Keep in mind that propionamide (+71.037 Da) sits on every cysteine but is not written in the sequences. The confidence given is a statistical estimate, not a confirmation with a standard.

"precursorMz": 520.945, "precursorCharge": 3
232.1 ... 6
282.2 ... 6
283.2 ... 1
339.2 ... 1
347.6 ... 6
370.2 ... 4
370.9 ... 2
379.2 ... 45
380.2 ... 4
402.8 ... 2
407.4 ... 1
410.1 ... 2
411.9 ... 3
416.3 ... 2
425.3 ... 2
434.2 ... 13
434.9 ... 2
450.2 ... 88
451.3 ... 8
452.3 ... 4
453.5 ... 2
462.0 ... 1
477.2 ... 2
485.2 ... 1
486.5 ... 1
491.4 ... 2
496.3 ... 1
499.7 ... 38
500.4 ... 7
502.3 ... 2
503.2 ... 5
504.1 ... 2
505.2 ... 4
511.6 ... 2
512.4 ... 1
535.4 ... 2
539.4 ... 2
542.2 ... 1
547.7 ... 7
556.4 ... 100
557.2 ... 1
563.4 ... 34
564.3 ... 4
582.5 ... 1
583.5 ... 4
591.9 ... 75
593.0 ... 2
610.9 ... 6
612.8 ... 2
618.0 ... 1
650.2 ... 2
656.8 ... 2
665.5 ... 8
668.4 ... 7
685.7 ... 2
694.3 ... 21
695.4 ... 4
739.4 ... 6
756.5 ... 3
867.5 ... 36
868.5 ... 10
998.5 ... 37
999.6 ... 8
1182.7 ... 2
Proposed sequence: LPGALSEAQMLAFGR
Match confidence: secure, 99%
Chemical formula: C69H113N19O20S | Calculated monoisotopic mass: 1559.8130 Da | Intensity explained: 87% | Observed mass: 1559.813 Da
What each peak is: 232.1 [y2] | 282.2 [y5 2+] | 347.6 [y6 2+] | 370.2 [b8 2+] | 379.2 [y3] | 380.2 [y3 isotope] | 411.9 [y7 2+] | 434.2 [b9 2+ or b5-H2O] | 450.2 [y4] | 451.3 [y4 isotope] | 452.3 [b5] | 499.7 [b10 2+] | 511.6 [y9 2+] | 556.4 [b11 2+] | 563.4 [y5] | 564.3 [y5 isotope] | 591.9 [b12 2+] | 665.5 [b13 2+] | 668.4 [b7] | 694.3 [y6] | 695.4 [y6 isotope] | 739.4 [b8] | 867.5 [b9] | 868.5 [b9 isotope] | 998.5 [b10] | 999.6 [b10 isotope]

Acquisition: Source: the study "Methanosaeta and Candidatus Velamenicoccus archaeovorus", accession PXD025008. Sample conditions: run type: fraction series; organism: Methanosaeta and Candidatus Velamenicoccus archaeovorus (enrichment culture); material: cells; medium: methanogenic medium with limonene as carbon source; extract: 10 000 S pellet (10kS cells); fraction: gel slice 04. Digestion of the proteins employed trypsin. Peptides were fragmented with CID and the spectra were recorded on LTQ Orbitrap Velos. Fragments were measured at unit resolution, so match them within 0.5 m/z.